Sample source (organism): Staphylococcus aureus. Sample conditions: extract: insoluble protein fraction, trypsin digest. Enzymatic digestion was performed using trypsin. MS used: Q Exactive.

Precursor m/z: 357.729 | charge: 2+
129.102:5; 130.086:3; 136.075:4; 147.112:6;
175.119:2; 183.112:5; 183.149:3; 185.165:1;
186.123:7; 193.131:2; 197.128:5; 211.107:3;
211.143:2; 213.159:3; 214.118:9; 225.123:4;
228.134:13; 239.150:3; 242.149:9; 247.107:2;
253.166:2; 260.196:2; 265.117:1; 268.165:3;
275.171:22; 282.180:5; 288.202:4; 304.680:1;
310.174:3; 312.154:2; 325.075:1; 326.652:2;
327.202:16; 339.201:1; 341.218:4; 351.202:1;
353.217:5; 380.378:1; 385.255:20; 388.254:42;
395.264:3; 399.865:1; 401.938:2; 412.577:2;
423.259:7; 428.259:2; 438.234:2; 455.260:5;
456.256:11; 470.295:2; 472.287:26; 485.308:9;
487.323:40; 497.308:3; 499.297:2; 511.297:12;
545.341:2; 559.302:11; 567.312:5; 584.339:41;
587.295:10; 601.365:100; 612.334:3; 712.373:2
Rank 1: NIVLAGK
Confidence: 80%
Measured neutral mass: 713.443 Da
Annotation:
129.102: y1-H2O+
130.086: y1-NH3+
147.112: y1+
186.123: y2-H2O+
211.107: b2-NH3+
228.134: b2+
242.149: int(LAG)
275.171: y3+
310.174: b3-NH3+
327.202: b3+
341.218: int(VLAG)
388.254: y4+
423.259: b4-NH3+
470.295: y5-NH3+
487.323: y5+